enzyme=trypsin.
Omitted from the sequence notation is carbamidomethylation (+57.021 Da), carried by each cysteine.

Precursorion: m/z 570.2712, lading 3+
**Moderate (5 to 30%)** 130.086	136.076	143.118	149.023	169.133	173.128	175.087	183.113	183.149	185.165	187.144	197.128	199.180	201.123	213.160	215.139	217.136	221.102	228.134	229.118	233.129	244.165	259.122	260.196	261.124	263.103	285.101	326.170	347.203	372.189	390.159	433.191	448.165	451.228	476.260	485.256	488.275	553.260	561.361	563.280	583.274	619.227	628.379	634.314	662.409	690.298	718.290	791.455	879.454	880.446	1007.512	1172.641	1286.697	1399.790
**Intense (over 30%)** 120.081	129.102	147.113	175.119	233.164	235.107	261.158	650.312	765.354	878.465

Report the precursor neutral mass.
The expression (m/z − 1.00728) × 3 evaluates to 1707.792 Da.

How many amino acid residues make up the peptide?
It has 14 residues.

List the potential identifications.
1) M[+15.9949]HYNGVLDLPYENK (prob. 99%)

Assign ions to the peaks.
147.113 -> y1 | 261.158 -> y2 | 553.260 -> y4 | 650.312 -> y5 | 285.101 -> b2 | 448.165 -> b3 | 619.227 -> b5 | 718.290 -> b6 | 129.102 -> y1-H2O | 130.086 -> y1-NH3 | 372.189 -> y3-H2O | 221.102 -> b2-CH4SO | 690.298 -> a6 | 136.076 -> immonium Y

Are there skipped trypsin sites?
Zero.

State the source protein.
Conserved plasma membrane protein (A0A5K4F9X3), residues 106 to 119.

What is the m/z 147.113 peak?
The ion observed at m/z 147.113 is y1. It represents the last residue (K), charge 1+.

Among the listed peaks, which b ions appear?
b2, b3, b5 and b6.